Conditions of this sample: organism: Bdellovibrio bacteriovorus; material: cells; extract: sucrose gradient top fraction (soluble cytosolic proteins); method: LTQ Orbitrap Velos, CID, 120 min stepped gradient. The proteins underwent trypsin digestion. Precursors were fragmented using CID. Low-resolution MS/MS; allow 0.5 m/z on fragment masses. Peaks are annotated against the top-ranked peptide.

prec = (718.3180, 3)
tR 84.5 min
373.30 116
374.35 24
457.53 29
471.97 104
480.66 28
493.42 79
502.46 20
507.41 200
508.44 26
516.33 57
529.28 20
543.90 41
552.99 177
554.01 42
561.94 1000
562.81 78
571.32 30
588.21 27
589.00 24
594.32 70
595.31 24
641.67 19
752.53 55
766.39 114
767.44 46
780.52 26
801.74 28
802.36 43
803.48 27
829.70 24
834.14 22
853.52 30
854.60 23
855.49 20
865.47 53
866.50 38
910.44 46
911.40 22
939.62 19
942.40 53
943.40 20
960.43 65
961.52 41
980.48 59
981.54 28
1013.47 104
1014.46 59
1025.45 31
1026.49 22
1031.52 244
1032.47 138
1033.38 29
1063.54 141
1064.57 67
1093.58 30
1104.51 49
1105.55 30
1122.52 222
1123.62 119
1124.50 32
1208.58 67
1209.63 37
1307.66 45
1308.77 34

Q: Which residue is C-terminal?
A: Residue: arginine (R).

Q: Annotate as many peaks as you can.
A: 594.32 y5, 766.39 y7, 853.52 y8, 910.44 y9, 1025.45 y10, 1122.52 y11, 561.94 y11(2+), 834.14 y16(2+), 802.36 b6, 960.43 b8, 1031.52 b9, 780.52 b15(2+), 1104.51 y11-H2O, 552.99 y11-H2O(2+), 942.40 b8-H2O, 471.97 b8-H2O(2+), 1013.47 b9-H2O, 507.41 b9-H2O(2+), 595.31 y5 iso1, 767.44 y7 iso1, 803.48 b6 iso1, 911.40 y9 iso1, 943.40 b8-H2O iso1, 961.52 b8 iso1, 1014.46 b9-H2O iso1, 1026.49 y10 iso1, 1032.47 b9 iso1, 1105.55 y11-H2O iso1, 1123.62 y11 iso1

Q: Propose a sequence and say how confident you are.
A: SHVYWEGTAPDGSGDGNFTR
Assignment confidence: firm, 99%

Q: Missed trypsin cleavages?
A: None present.